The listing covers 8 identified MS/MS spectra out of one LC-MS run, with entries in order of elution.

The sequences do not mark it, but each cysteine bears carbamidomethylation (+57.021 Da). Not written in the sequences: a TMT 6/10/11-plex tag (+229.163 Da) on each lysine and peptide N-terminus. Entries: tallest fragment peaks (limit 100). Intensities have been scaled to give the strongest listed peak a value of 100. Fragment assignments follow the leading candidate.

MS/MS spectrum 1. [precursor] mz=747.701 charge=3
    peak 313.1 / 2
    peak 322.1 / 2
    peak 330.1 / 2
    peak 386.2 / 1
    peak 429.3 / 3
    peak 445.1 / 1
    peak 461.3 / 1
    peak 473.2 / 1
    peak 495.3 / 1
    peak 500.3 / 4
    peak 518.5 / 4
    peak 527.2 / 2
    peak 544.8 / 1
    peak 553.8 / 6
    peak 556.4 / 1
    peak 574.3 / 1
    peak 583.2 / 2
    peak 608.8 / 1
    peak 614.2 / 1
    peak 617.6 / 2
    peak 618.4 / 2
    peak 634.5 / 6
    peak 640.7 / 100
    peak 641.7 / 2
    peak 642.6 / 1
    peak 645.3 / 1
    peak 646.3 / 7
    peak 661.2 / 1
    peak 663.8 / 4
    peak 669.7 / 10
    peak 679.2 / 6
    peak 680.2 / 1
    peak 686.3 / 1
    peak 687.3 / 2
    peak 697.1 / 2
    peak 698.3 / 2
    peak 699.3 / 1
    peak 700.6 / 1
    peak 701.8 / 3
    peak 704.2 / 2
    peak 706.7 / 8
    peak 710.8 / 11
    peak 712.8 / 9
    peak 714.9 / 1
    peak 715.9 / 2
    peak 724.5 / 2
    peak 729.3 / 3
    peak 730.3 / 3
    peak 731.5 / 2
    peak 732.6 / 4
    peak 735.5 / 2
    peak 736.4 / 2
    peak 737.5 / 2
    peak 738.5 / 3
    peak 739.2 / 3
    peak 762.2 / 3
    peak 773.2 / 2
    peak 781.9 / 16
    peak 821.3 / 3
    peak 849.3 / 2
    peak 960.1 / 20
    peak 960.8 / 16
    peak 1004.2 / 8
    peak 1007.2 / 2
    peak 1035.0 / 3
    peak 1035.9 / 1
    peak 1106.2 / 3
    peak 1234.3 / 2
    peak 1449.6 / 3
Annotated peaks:
b9++: 553.8
b10++: 617.6
b15+++: 640.7
b11++: 646.3
y4: 679.2
y4 13C: 680.2
b12-H2O++: 701.8
b12++: 710.8
b5: 762.2
b14++: 781.9
y6: 821.3
b6: 849.3
b15++: 960.1
Possible peptides:
- SSTEQSGEAQGEAAKSES (90%)
Modifications: only the fixed ones; Calculated monoisotopic mass: 2240.0810 Da; Explained intensity: 54%; Source protein: cAMP-dependent protein kinase inhibitor alpha (PKIA, P61925); Organism: Homo sapiens; Precursor neutral mass: 2240.081 Da

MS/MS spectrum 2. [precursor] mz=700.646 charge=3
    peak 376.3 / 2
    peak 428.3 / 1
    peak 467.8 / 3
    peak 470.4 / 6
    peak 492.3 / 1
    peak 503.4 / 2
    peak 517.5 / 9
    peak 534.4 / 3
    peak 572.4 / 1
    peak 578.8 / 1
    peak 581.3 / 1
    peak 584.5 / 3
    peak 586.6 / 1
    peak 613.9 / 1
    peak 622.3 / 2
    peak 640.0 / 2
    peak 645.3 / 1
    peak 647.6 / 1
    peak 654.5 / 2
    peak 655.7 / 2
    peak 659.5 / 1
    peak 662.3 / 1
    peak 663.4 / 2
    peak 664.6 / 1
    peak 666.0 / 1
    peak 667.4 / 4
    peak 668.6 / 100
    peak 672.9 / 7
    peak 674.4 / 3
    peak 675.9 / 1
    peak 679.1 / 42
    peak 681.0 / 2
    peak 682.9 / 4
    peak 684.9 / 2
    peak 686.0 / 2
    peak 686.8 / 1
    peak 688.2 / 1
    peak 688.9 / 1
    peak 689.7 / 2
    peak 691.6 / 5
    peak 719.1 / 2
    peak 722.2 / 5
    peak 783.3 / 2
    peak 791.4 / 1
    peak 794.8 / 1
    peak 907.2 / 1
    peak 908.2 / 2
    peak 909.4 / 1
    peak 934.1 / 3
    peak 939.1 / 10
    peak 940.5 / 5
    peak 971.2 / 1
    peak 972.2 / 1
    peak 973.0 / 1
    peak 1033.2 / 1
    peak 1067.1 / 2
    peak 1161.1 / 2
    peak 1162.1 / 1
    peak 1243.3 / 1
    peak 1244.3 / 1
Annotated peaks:
y8++: 470.4
b7++: 517.5
y12++: 689.7
b4: 722.2
b6: 934.1
y8: 939.1
y9: 1067.1
Possible peptides:
- ATCCPDVQPEEAEDHL (90%)
Modifications: only the fixed ones; Calculated monoisotopic mass: 2098.9139 Da; Explained intensity: 14%; Source protein: GEM-interacting protein (GMIP, Q9P107); Organism: Homo sapiens; Precursor neutral mass: 2098.916 Da

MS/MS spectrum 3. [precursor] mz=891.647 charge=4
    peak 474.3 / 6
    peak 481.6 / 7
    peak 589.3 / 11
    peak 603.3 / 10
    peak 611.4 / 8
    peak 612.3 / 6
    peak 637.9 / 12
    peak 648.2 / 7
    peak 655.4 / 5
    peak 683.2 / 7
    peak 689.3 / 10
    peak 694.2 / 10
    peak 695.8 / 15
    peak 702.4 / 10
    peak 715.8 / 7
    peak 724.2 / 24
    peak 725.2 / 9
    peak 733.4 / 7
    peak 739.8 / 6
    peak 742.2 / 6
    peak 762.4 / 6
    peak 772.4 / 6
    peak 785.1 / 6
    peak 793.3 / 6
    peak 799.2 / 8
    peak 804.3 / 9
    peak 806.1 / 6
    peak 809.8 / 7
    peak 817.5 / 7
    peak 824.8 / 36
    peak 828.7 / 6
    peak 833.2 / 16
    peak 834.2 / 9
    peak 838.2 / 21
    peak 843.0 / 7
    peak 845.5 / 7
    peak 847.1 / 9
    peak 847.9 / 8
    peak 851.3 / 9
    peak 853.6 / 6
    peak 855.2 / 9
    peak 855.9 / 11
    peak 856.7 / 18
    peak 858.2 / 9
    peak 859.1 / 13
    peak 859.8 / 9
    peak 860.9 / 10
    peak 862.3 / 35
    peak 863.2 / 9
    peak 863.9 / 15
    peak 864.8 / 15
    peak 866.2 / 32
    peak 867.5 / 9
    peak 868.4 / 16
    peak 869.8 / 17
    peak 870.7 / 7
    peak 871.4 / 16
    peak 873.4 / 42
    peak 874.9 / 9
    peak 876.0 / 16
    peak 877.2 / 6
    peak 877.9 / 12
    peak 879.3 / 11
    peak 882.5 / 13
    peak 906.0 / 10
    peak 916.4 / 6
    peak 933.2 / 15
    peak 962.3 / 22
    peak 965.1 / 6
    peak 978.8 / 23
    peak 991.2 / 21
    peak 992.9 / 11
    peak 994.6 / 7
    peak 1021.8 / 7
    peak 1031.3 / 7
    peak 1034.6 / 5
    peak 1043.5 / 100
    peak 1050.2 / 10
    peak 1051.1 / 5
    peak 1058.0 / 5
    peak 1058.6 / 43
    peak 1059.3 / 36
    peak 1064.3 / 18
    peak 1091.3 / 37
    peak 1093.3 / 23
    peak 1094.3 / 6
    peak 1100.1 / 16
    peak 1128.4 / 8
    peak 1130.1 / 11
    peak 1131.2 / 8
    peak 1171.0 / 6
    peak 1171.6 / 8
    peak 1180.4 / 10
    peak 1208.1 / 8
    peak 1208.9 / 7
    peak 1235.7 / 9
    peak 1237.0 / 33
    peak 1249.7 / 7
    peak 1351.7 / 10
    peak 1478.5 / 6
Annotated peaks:
y4: 474.3
y5: 589.3
b3: 648.2
y6: 702.4
y12++: 724.2
y13++: 804.3
b5: 833.2
b5 13C: 834.2
y7: 862.3
y7 13C: 863.2
b13++: 866.2
y14++ or y22+++: 868.4
y8-NH3: 916.4
y8: 933.2
b6: 962.3
b15++: 978.8
y17++: 1043.5
b16++: 1059.3
b7: 1091.3
y18++: 1100.1
b18++: 1171.6
y21++: 1237.0
b21++: 1351.7
b11: 1478.5
Possible peptides:
- CEEGQEEGGCLPRPQCPQECACLDTVVR (99%)
Modifications: only the fixed ones; Calculated monoisotopic mass: 3562.5570 Da; Explained intensity: 38%; Source protein: Slit homolog 1 protein (SLIT1, O75093); Organism: Homo sapiens; Precursor neutral mass: 3562.559 Da

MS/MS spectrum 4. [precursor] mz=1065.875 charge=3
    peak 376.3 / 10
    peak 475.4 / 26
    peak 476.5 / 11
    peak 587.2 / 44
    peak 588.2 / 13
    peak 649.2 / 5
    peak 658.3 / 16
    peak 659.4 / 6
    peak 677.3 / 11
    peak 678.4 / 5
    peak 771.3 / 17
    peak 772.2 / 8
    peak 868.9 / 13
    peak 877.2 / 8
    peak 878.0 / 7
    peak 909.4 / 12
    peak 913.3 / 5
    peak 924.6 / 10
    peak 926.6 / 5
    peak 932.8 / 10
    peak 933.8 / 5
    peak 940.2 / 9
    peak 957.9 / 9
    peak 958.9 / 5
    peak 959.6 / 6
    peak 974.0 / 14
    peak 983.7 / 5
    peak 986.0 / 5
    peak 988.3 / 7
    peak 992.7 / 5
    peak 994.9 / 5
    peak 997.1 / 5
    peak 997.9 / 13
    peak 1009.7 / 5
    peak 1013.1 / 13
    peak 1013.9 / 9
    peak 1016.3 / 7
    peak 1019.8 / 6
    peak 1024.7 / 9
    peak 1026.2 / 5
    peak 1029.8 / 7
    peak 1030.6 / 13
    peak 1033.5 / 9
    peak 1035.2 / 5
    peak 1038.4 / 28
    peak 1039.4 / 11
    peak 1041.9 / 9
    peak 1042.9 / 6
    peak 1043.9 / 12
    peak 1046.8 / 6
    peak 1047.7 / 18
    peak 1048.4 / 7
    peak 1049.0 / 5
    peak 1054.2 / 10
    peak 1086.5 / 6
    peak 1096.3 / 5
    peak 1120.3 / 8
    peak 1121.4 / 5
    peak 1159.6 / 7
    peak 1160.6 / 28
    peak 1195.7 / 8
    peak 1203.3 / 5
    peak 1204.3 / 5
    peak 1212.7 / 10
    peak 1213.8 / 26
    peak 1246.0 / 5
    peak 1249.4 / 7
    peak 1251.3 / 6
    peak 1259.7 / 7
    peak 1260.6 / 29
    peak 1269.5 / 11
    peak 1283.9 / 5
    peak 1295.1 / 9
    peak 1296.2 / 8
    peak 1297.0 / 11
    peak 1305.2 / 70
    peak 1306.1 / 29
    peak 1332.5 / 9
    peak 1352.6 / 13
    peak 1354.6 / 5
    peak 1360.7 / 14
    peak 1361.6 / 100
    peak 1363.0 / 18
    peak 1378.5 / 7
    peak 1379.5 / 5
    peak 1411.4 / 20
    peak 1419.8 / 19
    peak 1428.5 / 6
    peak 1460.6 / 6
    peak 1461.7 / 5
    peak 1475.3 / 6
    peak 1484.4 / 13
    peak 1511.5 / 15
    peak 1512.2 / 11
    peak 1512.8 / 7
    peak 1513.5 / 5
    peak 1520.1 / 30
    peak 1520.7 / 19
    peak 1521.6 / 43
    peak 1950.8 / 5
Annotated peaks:
y1: 376.3
y2: 475.4
y2 13C: 476.5
b3: 587.2
b3 13C: 588.2
b4: 658.3
y4: 677.3
y4 13C: 678.4
b5: 771.3
b5 13C: 772.2
y11++: 868.9
y6: 877.2
b12++: 909.4
y12++: 932.8
b7: 959.6
b13++: 974.0
y13++: 997.9
b14++: 1038.4
b15-H2O++: 1086.5
y8: 1120.3
y8 13C: 1121.4
b17++: 1195.7
y9: 1249.4
y18++: 1269.5
y19++: 1305.2
b20-NH3++ or b20-H2O++: 1352.6
y20++: 1363.0
y10: 1378.5
y10 13C: 1379.5
b11: 1460.6
b11 13C: 1461.7
Possible peptides:
- ELDAISTNEEEKEENEAESDVK (99%)
Modifications: only the fixed ones; Calculated monoisotopic mass: 3194.5923 Da; Explained intensity: 35%; Source protein: DNA primase small subunit (PRIM1, P49642); Organism: Homo sapiens; Precursor neutral mass: 3194.603 Da

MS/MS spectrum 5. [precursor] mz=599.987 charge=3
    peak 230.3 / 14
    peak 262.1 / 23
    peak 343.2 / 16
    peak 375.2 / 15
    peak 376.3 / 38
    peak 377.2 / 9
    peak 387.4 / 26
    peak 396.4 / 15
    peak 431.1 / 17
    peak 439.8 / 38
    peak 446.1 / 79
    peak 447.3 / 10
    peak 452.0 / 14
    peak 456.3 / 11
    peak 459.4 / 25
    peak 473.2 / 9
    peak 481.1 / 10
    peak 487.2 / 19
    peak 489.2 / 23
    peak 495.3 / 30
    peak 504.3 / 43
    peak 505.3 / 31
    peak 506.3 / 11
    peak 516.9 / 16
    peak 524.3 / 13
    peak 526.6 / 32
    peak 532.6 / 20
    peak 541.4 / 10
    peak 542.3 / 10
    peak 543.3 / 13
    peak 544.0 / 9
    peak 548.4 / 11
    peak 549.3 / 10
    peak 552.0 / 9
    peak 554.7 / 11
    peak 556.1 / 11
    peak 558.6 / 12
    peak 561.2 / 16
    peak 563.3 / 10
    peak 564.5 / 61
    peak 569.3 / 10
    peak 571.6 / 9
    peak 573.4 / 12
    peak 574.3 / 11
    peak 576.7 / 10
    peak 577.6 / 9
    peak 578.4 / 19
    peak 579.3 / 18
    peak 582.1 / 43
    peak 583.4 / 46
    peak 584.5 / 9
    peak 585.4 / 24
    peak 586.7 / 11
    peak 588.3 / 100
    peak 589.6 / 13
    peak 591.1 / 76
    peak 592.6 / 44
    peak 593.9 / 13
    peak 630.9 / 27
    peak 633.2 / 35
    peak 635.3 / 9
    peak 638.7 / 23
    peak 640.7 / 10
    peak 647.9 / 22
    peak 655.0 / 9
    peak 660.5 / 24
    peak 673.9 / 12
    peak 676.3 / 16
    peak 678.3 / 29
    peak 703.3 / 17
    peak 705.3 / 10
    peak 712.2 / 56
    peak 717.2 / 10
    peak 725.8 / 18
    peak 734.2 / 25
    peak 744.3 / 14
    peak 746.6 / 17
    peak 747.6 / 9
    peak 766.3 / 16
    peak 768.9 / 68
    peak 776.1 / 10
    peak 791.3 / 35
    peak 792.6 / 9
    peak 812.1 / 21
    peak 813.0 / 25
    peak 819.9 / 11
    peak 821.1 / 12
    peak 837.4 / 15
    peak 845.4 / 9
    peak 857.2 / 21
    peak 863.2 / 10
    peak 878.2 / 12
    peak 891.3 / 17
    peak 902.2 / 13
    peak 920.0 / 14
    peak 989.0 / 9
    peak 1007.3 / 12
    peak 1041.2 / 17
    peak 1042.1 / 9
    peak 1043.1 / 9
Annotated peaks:
y2: 262.1
y3: 375.2
y4 or y9++: 504.3
b9++: 583.4
y5: 633.2
b10++: 647.9
b4: 678.3
b11++: 712.2
y6: 734.2
b12++: 768.9
b5: 791.3
y9: 1007.3
Possible peptides:
- ALYTLSGETEELSR (99%)
Modifications: only the fixed ones; Calculated monoisotopic mass: 1796.9359 Da; Explained intensity: 20%; Source protein: Calmodulin-regulated spectrin-associated protein 3 (CAMSAP3, Q9P1Y5); Organism: Homo sapiens; Precursor neutral mass: 1796.939 Da

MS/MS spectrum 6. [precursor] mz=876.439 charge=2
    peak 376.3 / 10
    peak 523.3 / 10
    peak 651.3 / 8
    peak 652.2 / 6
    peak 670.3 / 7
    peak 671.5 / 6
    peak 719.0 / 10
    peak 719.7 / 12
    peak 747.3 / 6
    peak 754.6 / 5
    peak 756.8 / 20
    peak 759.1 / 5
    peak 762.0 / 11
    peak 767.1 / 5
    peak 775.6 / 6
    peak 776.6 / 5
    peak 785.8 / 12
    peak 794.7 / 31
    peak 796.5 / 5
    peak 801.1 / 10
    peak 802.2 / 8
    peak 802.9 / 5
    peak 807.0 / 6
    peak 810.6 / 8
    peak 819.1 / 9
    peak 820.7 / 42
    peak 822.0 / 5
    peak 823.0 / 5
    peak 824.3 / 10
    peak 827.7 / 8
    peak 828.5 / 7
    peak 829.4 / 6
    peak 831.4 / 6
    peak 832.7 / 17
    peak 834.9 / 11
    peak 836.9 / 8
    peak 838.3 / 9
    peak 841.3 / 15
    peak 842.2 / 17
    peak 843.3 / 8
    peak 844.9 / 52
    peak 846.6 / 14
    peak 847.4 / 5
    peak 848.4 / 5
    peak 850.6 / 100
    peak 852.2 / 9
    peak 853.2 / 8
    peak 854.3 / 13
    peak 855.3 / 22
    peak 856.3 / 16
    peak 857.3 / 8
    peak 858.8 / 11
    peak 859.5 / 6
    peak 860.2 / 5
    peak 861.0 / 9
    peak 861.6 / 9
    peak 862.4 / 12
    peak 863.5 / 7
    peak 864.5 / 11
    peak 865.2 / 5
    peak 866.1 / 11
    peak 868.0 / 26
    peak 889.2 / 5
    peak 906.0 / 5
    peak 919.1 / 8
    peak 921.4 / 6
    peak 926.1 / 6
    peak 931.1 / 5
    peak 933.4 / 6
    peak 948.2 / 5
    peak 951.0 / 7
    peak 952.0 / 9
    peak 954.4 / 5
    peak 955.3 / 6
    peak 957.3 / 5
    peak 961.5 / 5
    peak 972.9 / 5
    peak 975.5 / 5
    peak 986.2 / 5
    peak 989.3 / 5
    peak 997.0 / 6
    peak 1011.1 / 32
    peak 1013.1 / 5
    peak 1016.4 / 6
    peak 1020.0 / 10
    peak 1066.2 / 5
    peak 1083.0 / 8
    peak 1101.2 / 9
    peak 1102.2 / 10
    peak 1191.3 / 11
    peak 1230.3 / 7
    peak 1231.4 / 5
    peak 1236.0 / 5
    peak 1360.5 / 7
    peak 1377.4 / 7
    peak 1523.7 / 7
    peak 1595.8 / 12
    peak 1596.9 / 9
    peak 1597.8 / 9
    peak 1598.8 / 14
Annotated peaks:
y1: 376.3
y2: 523.3
b3: 651.3
y3: 670.3
b6-H2O: 933.4
Possible peptides:
- YEEGNEMFFK (90%)
Modifications: only the fixed ones; Calculated monoisotopic mass: 1750.8642 Da; Explained intensity: 4%; Source protein: Tubulin--tyrosine ligase (TTL, Q8NG68); Organism: Homo sapiens; Precursor neutral mass: 1750.863 Da

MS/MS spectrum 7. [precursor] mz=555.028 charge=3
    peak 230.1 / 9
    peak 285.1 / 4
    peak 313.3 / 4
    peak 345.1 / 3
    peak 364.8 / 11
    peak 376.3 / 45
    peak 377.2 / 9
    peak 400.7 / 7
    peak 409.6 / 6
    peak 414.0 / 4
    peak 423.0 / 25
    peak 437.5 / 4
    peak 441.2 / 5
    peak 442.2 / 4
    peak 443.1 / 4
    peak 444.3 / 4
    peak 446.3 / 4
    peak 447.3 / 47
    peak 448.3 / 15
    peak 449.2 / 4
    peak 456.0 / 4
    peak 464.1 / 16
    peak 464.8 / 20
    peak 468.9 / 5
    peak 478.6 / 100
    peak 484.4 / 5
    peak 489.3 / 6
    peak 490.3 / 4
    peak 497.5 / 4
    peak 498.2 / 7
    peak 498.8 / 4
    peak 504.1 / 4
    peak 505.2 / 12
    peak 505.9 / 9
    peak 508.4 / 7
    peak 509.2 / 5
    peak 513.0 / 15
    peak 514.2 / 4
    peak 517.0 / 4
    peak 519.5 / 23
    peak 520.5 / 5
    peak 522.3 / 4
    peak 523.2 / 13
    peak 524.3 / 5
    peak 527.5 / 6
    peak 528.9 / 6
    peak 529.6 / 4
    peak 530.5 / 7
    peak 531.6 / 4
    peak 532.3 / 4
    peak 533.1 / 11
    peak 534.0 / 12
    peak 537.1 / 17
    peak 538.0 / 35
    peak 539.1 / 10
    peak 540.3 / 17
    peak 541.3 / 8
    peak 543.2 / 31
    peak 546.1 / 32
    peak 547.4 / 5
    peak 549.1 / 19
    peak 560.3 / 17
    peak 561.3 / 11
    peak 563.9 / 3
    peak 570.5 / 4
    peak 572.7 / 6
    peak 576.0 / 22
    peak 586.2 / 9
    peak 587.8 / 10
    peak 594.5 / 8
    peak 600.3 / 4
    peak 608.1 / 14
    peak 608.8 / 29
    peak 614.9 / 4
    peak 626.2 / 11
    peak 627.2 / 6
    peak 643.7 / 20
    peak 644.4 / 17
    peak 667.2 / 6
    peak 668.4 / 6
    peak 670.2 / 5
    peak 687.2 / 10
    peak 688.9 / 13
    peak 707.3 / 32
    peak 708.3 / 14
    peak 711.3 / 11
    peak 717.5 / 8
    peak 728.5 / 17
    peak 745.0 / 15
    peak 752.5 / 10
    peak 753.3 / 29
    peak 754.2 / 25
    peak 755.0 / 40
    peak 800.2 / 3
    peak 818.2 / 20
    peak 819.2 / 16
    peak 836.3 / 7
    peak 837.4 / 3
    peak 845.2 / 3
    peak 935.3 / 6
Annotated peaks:
y4++: 364.8
y7++: 519.5
y2: 532.3
prec-H2O+++: 549.1
y8++: 576.0
b4: 626.2
b4 13C: 627.2
y10++: 688.9
y4: 728.5
b10++: 745.0
Possible peptides:
- GPELPLVPVKR (90%)
Modifications: only the fixed ones; Calculated monoisotopic mass: 1662.0598 Da; Explained intensity: 11%; Source protein: U5 small nuclear ribonucleoprotein 40 kDa protein (SNRNP40, Q96DI7); Organism: Homo sapiens; Precursor neutral mass: 1662.062 Da

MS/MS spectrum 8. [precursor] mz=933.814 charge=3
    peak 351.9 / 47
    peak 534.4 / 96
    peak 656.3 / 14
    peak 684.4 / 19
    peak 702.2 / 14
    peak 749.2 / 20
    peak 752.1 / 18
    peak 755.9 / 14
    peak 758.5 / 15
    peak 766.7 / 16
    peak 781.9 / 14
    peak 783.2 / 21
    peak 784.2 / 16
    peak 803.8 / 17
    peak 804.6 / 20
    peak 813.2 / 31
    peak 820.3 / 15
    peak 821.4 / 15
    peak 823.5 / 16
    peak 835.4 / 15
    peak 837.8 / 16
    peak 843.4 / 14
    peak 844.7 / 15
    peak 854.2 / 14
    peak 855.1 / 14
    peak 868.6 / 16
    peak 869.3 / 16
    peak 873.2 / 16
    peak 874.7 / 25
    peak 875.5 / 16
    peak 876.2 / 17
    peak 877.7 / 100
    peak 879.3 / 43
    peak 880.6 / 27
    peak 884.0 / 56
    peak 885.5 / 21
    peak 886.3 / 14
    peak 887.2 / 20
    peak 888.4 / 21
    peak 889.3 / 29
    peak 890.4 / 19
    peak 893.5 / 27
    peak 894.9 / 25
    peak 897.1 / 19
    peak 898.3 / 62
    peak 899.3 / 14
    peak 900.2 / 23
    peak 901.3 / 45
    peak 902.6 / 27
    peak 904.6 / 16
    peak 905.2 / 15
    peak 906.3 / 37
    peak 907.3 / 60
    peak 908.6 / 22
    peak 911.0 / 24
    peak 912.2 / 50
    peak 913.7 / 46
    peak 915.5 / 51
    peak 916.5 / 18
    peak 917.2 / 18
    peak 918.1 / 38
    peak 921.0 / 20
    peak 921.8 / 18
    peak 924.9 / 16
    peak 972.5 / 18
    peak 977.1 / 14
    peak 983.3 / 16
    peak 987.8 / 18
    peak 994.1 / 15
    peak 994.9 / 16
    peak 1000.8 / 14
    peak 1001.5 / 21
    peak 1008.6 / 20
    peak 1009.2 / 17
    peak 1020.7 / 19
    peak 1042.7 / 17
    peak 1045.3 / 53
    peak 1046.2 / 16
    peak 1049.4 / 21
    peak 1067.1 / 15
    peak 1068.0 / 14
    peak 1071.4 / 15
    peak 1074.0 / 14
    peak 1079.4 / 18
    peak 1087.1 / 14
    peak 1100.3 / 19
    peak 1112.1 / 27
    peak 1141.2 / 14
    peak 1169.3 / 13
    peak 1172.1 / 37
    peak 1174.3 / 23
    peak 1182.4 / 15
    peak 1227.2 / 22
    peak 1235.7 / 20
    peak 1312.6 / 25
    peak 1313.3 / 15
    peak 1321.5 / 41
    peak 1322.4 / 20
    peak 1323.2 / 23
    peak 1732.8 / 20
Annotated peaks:
y4++: 351.9
y7++: 534.4
b4: 684.4
y11++: 749.2
y18+++: 781.9
y12++: 813.2
y13++: 877.7
b14-H2O++: 901.3
y15++: 1009.2
y18++: 1172.1
b13: 1732.8
Possible peptides:
- VQLNVFDEQGEEDSYDLKGR (99%)
Modifications: only the fixed ones; Calculated monoisotopic mass: 2798.4128 Da; Explained intensity: 19%; Source protein: Protein diaphanous homolog 1 (DIAPH1, O60610); Organism: Homo sapiens; Precursor neutral mass: 2798.420 Da

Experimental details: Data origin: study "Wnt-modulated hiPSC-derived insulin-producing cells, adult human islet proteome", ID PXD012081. Sampled organism(s): Homo sapiens. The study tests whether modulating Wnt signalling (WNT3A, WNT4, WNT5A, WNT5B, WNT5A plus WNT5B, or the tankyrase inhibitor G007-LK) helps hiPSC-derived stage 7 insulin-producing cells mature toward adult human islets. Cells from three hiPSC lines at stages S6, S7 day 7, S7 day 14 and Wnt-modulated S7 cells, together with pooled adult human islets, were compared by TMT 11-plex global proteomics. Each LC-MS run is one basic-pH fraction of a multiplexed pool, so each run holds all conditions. Cells and islets lysed, FASP digestion, TMT 11-plex labelling, offline basic pH reversed-phase fractionation into 12 fractions; nanoLC (Accucore C18, 2.5 h gradient) on Orbitrap Fusion with multi-notch SPS-MS3 quantification. Experimental condition: run type: fraction series; material: hiPSC-derived pancreatic endocrine cells and adult pancreatic islets (mixed in TMT pool); extract: basic pH reversed-phase peptide fraction. The digestion used trypsin. The instrument was Orbitrap Fusion, and the fragmentation method was CID. Low-resolution MS/MS; allow 0.5 m/z on fragment masses.